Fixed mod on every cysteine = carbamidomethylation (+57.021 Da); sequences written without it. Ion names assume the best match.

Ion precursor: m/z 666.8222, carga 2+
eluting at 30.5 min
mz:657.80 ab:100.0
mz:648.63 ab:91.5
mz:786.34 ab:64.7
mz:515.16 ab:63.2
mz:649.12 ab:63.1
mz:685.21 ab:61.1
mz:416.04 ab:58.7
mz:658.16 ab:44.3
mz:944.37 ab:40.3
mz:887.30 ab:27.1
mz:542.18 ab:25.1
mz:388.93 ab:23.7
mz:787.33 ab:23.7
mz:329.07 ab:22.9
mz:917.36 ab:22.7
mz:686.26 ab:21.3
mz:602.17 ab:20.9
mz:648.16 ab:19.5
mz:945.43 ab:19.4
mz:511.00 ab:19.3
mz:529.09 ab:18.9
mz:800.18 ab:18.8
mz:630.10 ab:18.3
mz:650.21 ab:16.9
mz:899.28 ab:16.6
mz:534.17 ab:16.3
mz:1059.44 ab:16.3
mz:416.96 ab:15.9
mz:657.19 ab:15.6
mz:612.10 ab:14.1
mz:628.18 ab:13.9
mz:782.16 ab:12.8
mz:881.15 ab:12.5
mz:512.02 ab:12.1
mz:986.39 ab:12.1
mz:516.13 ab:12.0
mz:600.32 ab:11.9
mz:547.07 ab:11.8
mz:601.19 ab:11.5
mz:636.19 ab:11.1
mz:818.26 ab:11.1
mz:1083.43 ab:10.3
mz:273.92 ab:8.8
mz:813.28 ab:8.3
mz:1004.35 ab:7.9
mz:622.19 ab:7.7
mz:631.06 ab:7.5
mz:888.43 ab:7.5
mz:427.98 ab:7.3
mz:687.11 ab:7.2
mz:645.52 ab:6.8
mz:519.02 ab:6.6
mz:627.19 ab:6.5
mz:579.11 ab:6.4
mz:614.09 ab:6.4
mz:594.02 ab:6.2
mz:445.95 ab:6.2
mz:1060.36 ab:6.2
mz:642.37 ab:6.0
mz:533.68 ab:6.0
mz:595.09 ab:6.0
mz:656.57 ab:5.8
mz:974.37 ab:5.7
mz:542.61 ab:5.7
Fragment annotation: 329.07 is y3; 416.04 is y4; 515.16 is y5; 628.18 is y6; 685.21 is y7; 786.34 is y8; 887.30 is y9; 944.37 is y10; 1059.44 is y11; 273.92 is b3; 388.93 is b4; 445.95 is b5; 547.07 is b6; 648.16 is b7; 818.26 is b9; 917.36 is b10; 1004.35 is b11; 427.98 is b5-H2O; 529.09 is b6-H2O; 630.10 is b7-H2O; 800.18 is b9-H2O; 899.28 is b10-H2O; 986.39 is b11-H2O; 519.02 is a6; 657.80 is prec-H2O++; 416.96 is y4 iso1; 516.13 is y5 iso1; 631.06 is b7-H2O iso1; 686.26 is y7 iso1; 787.33 is y8 iso1; 888.43 is y9 iso1; 945.43 is y10 iso1; 1060.36 is y11 iso1
Suggested sequence: TGDDGTTGLVSGPR
Est. probability: 0.99
Molecular formula: C53H89N17O23; Monoisotopic mass: 1331.6317 Da; Precursor error: -1.4 ppm; Explained intensity: 61%; Bonds covered: 9 of 13; Stretches of unproven order: T1-D3, G12-R14

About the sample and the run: The biological material was derived from Rhizobium cf. leguminosarum. Whole-cell lysates in SDS buffer, acetone precipitation, urea/thiourea resuspension, TCEP reduction, chloroacetamide alkylation, overnight trypsin digestion, C18 StageTip cleanup; label-free DDA on LTQ Orbitrap Elite. Experimental condition: material: whole cell lysate; treatment: sulfoquinovose. Digestion protease: trypsin. Precursors were fragmented using CID; instrument: LTQ Orbitrap Elite. Expect fragment mass errors of up to 0.5 m/z.